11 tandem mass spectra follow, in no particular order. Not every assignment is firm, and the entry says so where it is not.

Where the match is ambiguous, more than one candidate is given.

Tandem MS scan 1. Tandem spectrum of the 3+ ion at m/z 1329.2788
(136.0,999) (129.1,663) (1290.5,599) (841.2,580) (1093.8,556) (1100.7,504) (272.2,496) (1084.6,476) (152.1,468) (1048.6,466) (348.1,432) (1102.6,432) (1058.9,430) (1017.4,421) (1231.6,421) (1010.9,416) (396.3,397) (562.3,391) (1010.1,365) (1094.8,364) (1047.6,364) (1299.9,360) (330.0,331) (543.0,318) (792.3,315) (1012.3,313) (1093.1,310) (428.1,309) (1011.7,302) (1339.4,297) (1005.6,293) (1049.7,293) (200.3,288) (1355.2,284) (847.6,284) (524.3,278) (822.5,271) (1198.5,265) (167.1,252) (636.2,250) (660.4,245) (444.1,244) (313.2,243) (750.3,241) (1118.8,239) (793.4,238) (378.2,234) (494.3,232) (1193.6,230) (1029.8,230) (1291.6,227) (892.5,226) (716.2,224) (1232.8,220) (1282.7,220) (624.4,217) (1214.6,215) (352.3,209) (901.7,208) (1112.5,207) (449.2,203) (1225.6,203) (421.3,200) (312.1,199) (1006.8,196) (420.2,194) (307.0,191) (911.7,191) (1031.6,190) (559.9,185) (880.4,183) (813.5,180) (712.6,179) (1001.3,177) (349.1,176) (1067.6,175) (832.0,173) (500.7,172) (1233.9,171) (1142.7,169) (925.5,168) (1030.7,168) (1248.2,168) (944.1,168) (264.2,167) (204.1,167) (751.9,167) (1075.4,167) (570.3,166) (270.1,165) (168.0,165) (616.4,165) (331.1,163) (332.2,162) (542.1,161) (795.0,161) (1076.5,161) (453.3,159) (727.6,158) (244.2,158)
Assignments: none made
Top candidate: no reliable match
Neutral mass: 3984.815 Da

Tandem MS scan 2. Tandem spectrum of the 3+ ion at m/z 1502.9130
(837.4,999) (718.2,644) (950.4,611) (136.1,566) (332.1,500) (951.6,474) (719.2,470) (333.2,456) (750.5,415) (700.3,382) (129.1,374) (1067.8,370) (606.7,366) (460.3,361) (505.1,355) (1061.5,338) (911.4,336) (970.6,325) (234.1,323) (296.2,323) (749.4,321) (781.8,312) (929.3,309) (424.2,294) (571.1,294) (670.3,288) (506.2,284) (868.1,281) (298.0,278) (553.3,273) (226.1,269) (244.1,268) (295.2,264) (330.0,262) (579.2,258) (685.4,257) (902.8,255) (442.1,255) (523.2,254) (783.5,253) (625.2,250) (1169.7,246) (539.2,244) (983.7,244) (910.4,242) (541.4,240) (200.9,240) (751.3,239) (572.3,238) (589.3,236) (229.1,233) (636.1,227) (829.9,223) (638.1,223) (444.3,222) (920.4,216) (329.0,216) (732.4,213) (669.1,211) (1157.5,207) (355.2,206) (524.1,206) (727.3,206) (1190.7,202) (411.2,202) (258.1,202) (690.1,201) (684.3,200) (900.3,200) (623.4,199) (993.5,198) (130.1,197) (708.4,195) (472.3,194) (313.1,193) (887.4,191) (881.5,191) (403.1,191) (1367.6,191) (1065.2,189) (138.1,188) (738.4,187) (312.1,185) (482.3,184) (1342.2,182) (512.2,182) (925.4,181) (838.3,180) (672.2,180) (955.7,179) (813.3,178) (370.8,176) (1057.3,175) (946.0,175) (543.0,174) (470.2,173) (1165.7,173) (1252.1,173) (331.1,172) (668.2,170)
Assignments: none made
Top candidate: no reliable match
Neutral mass: 4505.717 Da

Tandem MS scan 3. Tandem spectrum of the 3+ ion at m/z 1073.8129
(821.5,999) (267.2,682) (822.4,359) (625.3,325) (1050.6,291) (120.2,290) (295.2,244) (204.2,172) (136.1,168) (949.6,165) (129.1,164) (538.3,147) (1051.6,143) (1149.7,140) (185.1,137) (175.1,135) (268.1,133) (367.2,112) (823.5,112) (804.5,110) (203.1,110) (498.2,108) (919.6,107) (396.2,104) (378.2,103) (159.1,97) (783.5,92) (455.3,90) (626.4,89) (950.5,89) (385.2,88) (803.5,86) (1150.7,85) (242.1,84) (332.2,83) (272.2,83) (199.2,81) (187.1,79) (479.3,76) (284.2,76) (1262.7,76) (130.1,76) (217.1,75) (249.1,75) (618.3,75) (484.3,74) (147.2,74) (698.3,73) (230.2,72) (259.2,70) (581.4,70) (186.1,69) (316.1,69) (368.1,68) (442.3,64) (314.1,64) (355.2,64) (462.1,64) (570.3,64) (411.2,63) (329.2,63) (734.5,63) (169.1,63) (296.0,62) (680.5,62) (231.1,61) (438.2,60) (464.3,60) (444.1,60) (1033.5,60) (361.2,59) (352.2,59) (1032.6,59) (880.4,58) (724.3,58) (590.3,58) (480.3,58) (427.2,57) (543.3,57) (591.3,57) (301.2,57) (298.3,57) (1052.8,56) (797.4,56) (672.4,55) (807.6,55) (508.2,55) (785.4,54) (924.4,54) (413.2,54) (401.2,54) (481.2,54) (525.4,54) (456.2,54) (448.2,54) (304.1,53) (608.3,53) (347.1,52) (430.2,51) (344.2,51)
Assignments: y1-H2O (129.1), immonium Y (136.1), y1 (147.2), y2 (204.2), a2 (267.2), b2 (295.2), y3 (367.2), b3-H2O (378.2), b3 (396.2), y4-NH3 (464.3), b4-H2O (479.3), y5 (538.3), y6-NH3 (608.3), y6 (625.3), y6 isotope (626.4), y8-H2O (803.5), y8-NH3 (804.5), y8 (821.5), y8 isotope (822.4), y9 (949.6), y9 isotope (950.5), y10-NH3 (1033.5), y10 (1050.6), y10 isotope (1051.6), y11 (1149.7), y11 isotope (1150.7), y12 (1262.7)
Top candidate: FFTTGSDSESESSLS(ph)GEELVTKPVSGNYGK
Confidence in the match: very weak
Also possible: FFTTGS(ph)DSESESSLSGEELVTKPVSGNYGK (very weak); FFTTGSDS(ph)ESESSLSGEELVTKPVSGNYGK (very weak); FFTTGSDSESESS(ph)LSGEELVTKPVSGNYGK (very weak)
Neutral mass: 3218.417 Da

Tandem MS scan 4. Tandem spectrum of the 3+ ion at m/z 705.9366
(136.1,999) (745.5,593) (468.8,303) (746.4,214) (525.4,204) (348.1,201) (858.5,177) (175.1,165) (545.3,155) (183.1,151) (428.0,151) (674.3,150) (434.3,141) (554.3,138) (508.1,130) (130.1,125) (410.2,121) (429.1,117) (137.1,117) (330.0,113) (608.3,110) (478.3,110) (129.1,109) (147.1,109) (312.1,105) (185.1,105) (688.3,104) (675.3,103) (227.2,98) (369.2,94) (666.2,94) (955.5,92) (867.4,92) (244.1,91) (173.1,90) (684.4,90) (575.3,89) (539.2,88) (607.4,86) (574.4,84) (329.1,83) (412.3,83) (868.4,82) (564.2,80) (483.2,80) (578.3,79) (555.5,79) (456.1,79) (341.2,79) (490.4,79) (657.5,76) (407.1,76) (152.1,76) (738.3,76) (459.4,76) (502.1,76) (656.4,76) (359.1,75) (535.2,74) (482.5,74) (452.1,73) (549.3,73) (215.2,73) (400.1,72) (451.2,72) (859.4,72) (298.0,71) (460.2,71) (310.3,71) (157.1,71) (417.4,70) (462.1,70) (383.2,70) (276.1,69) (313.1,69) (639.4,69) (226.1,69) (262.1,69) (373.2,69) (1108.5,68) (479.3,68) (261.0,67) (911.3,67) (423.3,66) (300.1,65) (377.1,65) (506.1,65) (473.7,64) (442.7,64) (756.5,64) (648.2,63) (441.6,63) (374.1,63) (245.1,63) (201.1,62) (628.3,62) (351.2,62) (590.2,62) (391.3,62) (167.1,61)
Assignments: b2-H3PO4 (167.1), y1 (175.1), b4-H3PO4 (369.2), y3 (417.4), b9-H3PO4++ (441.6), b5-H3PO4 (456.1), y8++ (478.3), y4 (545.3), b5 (554.3), y5 (674.3), y12++ (738.3), y6 (745.5), y6 isotope (746.4), y7 (858.5), y7 isotope (859.4), y8 (955.5)
Top candidate: S(ph)PSDSSTAS(ph)T(ph)PIAEQIER
Confidence in the match: very weak
Also possible: S(ph)PSDSST(ph)AST(ph)PIAEQIER (very weak); S(ph)PSDSS(ph)TAST(ph)PIAEQIER (very weak); SPS(ph)DSSTAS(ph)T(ph)PIAEQIER (very weak)
Neutral mass: 2114.788 Da

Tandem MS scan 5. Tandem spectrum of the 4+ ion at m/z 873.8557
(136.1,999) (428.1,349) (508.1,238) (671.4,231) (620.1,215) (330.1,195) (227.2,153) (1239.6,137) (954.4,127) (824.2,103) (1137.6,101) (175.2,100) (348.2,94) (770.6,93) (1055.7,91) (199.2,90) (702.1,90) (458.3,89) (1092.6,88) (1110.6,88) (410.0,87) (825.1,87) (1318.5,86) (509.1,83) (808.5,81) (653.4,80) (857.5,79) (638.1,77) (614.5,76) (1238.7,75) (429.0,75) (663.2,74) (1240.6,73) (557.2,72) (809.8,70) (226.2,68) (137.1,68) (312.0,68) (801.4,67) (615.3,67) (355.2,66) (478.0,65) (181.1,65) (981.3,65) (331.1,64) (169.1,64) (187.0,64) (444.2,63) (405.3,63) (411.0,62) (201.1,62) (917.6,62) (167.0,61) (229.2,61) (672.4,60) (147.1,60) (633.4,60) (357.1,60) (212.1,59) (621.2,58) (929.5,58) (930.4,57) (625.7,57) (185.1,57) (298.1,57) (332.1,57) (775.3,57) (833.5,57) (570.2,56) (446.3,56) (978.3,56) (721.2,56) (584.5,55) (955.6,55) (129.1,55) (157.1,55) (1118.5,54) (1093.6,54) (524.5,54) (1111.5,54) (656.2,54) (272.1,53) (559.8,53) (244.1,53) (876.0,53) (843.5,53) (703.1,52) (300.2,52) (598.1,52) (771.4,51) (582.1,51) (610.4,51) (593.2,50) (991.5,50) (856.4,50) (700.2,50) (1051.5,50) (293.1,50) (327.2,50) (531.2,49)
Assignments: none made
Top candidate: no confident match
Neutral mass: 3491.394 Da

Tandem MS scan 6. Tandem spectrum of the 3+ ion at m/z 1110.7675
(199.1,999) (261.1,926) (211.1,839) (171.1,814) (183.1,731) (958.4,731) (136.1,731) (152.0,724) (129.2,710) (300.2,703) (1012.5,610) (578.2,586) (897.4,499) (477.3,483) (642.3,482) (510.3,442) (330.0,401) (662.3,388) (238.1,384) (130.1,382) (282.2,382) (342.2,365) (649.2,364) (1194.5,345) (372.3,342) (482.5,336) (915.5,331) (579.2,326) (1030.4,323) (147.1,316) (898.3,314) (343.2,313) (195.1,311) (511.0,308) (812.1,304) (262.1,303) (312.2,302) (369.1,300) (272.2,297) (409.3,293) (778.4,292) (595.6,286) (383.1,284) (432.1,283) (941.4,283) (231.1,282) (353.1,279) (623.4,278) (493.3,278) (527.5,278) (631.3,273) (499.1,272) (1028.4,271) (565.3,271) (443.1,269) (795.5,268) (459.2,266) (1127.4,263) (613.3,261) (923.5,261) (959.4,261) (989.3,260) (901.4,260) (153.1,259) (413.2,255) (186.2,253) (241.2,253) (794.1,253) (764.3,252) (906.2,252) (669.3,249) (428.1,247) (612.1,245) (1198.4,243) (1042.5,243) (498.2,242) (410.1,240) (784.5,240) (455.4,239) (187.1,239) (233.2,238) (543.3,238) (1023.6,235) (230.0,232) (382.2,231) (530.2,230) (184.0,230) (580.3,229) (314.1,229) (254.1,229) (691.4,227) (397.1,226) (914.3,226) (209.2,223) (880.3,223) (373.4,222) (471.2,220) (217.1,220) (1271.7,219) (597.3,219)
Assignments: none made
Top candidate: none found
Neutral mass: 3329.281 Da

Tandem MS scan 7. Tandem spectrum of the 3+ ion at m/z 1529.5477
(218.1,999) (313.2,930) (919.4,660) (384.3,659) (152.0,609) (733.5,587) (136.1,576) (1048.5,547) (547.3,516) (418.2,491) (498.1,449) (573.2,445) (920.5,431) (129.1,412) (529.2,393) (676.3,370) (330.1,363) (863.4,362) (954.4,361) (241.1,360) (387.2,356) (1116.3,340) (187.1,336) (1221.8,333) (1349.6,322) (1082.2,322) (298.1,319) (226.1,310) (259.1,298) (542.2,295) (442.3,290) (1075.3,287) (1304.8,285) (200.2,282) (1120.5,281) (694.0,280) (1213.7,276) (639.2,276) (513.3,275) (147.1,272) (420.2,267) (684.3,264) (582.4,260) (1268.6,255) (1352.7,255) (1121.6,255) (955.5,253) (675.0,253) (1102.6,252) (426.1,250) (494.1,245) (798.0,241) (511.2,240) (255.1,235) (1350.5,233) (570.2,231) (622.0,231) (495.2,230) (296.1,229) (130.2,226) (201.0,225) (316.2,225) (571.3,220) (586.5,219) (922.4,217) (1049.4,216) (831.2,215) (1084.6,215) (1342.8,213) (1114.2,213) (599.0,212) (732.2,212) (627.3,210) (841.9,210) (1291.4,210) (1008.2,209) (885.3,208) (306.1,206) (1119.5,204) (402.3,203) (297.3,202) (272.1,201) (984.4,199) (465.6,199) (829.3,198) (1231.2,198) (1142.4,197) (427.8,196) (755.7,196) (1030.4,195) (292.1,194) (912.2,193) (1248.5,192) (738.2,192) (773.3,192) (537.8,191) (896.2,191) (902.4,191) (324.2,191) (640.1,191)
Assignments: none made
Top candidate: unknown
Neutral mass: 4585.621 Da

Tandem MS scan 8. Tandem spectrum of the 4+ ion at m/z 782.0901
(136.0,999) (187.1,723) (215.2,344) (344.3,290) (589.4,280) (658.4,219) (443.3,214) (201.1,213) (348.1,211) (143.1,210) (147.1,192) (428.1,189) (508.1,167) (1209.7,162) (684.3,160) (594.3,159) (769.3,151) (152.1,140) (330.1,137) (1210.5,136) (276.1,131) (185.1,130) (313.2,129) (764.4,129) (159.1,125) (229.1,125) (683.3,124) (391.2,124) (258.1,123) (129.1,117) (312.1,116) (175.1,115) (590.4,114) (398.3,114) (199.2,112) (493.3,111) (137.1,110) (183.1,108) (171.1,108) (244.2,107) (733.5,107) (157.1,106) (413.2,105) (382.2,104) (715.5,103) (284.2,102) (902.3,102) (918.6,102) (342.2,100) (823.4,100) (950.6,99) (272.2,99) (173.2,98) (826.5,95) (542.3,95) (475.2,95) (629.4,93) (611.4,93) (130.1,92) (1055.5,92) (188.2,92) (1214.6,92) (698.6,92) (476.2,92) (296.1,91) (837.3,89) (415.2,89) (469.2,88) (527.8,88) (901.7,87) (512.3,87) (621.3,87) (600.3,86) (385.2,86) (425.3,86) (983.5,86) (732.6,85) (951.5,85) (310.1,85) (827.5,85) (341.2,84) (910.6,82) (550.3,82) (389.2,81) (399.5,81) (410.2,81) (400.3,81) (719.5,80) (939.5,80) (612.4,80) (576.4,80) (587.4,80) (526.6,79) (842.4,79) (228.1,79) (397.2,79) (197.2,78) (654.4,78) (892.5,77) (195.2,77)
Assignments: y1-H2O (129.1), immonium Y (136.0), y1 (147.1), a2 (187.1), b2-H2O (197.2), b2 (215.2), y2 (276.1), b3 (344.3), y3 (391.2), b4-H2O (425.3), b4 (443.3), b5 (542.3), y5 (589.4), y5 isotope (590.4), b6-H2O (611.4), b6 (629.4), y10++ (654.4), y6-H3PO4 (658.4), y14++ (837.3), y10-H3PO4 (1209.7), y9 (1210.5)
Top candidate: TLEVVSPS(ph)QSVTGSAGHTPYYQS(ph)PTDEK
Confidence in the match: very weak
Also possible: TLEVVSPSQSVT(ph)GSAGHTPYYQS(ph)PTDEK (very weak); TLEVVSPSQS(ph)VTGSAGHTPYYQS(ph)PTDEK (very weak); TLEVVSPSQSVTGSAGHT(ph)PYYQS(ph)PTDEK (very weak)
Neutral mass: 3124.331 Da

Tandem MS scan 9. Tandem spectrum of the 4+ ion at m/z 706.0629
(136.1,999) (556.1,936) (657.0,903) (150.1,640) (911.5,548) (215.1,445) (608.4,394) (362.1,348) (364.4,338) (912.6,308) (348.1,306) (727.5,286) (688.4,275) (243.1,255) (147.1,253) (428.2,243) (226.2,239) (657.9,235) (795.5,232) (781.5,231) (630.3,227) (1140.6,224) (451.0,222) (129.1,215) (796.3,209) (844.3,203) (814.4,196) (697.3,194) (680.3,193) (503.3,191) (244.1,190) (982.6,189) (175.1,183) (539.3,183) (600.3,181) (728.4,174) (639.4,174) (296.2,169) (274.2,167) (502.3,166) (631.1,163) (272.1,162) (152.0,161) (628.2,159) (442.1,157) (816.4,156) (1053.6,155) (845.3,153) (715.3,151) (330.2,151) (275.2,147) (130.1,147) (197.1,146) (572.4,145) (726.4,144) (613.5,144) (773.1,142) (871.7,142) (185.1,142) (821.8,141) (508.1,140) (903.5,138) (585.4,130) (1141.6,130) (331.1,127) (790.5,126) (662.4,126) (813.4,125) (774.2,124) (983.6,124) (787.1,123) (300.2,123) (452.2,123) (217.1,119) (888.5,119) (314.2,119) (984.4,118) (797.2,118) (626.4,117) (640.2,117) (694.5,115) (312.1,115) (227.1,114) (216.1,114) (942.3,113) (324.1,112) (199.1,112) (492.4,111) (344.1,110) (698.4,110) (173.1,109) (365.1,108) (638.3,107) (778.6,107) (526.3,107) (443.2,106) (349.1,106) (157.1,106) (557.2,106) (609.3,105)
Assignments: y1 (175.1), b2-H2O (226.2), y2 (274.2), y4 (502.3), b6-H3PO4 (628.2), y5 (630.3), b7-H3PO4 (715.3), y6 (727.5), y6 isotope (728.4), b7 (813.4), y7 (814.4), b17-H3PO4++ (871.7), y8 (911.5), y8 isotope (912.6), b8 (942.3), y9 (982.6), y9 isotope (983.6), y10 (1053.6), y11 (1140.6), y11 isotope (1141.6)
Top candidate: SRDES(ph)ASETSTPSEHSAAPSPQVEVR
Confidence in the match: moderate
Also possible: S(ph)RDESASETSTPSEHSAAPSPQVEVR (very weak)
Protein match: Unconventional myosin-XVIIIa (Myo18a, Q9JMH9)
Neutral mass: 2820.222 Da

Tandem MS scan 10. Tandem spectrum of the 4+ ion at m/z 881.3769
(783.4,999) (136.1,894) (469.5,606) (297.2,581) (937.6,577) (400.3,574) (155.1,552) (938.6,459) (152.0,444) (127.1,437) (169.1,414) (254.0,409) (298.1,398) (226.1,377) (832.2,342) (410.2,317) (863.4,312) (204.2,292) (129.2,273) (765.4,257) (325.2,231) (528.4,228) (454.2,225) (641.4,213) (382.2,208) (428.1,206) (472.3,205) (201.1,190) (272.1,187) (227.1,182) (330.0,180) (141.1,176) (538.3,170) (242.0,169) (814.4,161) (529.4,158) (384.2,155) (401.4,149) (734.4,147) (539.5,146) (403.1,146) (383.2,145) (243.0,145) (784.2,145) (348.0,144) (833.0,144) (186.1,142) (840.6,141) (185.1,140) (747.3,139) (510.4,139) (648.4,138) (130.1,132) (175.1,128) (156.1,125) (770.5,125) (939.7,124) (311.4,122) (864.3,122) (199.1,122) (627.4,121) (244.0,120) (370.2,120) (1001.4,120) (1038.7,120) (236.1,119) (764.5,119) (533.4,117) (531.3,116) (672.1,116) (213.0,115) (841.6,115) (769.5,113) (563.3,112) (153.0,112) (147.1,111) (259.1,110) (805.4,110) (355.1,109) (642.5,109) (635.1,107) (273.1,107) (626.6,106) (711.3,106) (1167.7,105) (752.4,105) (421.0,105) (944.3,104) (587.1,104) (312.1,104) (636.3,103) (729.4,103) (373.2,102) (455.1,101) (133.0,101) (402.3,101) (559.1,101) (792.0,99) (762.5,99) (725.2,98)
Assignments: none made
Top candidate: none found
Neutral mass: 3521.478 Da

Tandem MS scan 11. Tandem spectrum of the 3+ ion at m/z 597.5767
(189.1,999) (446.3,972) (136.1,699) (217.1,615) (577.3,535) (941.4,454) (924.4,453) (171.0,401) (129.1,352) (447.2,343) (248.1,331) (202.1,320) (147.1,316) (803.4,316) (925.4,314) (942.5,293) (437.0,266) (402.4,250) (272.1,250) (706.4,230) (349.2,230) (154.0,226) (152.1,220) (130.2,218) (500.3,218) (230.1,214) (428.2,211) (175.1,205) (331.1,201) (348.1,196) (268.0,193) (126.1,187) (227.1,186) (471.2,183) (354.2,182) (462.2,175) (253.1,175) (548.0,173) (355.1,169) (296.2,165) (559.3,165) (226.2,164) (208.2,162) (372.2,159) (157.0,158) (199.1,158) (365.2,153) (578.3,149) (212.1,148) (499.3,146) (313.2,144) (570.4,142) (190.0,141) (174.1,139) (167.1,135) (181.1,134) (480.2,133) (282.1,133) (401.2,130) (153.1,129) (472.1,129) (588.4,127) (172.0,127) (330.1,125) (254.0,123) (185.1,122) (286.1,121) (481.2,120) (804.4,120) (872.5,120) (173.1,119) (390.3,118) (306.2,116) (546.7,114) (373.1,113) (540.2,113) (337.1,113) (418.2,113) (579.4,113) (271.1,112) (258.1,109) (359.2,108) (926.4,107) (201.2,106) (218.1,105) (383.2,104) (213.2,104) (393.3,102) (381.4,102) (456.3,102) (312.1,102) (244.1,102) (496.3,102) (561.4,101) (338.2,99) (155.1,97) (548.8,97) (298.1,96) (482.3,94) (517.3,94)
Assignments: y1-H2O (129.1), y1 (147.1), a2 (189.1), b2 (217.1), y2-H2O (230.1), y2 (248.1), b3-H2O (313.2), b3 (331.1), y3 (349.2), b4 (418.2), y4-H2O (428.2), y4 (446.3), y4 isotope (447.2), y5 (577.3), y5 isotope (578.3), y6 (706.4), y7 (803.4), y7 isotope (804.4), y8-H3PO4 (872.5)
Top candidate: SENSSTQSS(ph)PEMPTTK
Confidence in the match: strong
Also possible: SENSSTQS(ph)SPEMPTTK (very weak)
PTMs: phosphorylation on S9
Calculated monoisotopic mass: 1789.7077 Da
Protein match: Rap1 GTPase-activating protein 1 (Rap1gap, A2ALS5)
Neutral mass: 1789.708 Da

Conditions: Organism: Mus musculus. Measurements were performed with Orbitrap Fusion Lumos as the instrument. Fragments were measured at unit resolution, so match them within 0.5 m/z.